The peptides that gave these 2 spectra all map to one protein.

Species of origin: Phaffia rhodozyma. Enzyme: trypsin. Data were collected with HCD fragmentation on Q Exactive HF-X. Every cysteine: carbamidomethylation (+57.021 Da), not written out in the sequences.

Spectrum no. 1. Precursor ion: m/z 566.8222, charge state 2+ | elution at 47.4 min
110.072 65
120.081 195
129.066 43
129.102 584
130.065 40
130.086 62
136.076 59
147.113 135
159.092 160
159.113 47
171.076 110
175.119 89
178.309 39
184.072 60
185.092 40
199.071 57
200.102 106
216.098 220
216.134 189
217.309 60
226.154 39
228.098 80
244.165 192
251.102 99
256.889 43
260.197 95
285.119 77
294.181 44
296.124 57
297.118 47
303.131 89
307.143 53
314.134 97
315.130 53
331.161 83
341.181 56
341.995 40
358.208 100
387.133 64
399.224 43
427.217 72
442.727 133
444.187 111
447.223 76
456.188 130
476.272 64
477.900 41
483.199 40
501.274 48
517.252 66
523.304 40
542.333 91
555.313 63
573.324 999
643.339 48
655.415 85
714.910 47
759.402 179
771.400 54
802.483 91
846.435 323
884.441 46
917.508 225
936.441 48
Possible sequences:
1) SKDFLAINPK, secure
Peaks accounted for: 129.102 -> y1-H2O+ | 917.508 -> y8+ | 120.081 -> immonium F | 244.165 -> y2+ | 216.134 -> b2+ | 147.113 -> y1+ | 358.208 -> y3+ | 314.134 -> b3-NH3+ | 802.483 -> y7+ | 542.333 -> y5+ | 655.415 -> y6+ | 331.161 -> b3+ | 447.223 -> int DFLA | 130.086 -> y1-NH3+ | 341.181 -> y3-NH3+ | 523.304 -> y9++ | 226.154 -> y2-H2O+

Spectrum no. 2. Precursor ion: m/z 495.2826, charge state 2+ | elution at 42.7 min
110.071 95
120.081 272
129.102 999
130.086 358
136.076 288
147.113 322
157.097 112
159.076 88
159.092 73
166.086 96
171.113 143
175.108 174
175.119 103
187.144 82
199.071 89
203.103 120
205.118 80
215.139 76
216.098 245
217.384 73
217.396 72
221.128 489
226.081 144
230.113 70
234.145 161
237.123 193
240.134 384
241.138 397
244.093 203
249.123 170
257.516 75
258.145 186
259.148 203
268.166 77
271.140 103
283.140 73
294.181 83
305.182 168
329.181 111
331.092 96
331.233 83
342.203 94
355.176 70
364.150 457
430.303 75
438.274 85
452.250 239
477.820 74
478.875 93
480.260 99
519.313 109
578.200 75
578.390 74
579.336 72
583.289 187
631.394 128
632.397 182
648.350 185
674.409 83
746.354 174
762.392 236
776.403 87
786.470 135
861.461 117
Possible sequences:
1) KVNPAWFK, secure
Peaks accounted for: 129.102 -> y1-H2O+ | 130.086 -> y1-NH3+ | 147.113 -> y1+ | 120.081 -> immonium F | 762.392 -> y6+ | 648.350 -> y5+ | 861.461 -> y7+ | 480.260 -> y3+ | 294.181 -> y2+ | 159.092 -> immonium W
Likely also present: NEYMFASK [z=2] - 234.145 -> y2+ | 244.093 -> b2+ | 305.182 -> y3+ | 452.250 -> y4+ | 583.289 -> y5+ | 746.354 -> y6+

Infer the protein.
Glutathione-s-transferase (A0A0F7SQA3).

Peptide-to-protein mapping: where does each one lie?
SKDFLAINPK (65-74), KVNPAWFK (128-135).

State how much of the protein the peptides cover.
Residue count: 18 covered of 255 total (7%).